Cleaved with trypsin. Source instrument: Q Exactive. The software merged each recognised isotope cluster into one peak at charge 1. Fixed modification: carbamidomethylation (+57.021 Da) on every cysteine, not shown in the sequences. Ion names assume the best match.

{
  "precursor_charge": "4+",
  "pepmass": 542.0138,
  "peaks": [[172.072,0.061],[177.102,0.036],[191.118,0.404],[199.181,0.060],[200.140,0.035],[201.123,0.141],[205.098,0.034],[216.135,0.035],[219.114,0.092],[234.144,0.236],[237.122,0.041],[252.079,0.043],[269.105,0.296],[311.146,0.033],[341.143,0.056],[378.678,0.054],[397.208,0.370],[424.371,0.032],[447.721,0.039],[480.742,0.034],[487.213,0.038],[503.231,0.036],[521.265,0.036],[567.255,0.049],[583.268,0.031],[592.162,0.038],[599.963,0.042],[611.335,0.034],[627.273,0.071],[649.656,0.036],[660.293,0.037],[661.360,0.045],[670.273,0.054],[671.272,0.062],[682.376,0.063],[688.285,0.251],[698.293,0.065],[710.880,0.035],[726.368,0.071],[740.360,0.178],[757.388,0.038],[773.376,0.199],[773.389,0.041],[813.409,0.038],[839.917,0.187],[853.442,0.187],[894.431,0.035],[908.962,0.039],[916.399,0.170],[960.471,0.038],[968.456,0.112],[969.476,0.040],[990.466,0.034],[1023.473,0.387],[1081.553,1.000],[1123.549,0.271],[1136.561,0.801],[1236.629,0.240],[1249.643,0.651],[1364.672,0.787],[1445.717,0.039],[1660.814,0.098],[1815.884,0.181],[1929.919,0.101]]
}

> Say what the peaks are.
191.12,a2+
216.14,y2-H2O+
219.11,b2+
234.14,y2+
269.11,int. MH
397.21,y3+
447.72,y7++
487.21,b4+
503.23,y8-H2O++
649.66,y16+++
660.29,a6+
670.27,b6-H2O+
688.29,b6+
839.92,y14++
894.43,y7+
916.40,b8+
1023.47,y8+
1136.56,y9+
1249.64,y10+
1364.67,y11+
1660.81,y14-H2O+
1815.88,y15+
1929.92,y16-NH3+

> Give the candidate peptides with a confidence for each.
AFMHSNIDLLERPEDYSK
Match probability: 99%

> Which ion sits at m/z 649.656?
m/z 649.656, ion y16+++, the last 16 residues (MHSNIDLLERPEDYSK), charge 3+.

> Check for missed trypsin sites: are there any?
Count: 0.

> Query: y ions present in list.
y2, y3, y7, y8, y9, y10, y11, y14, y15 and y16.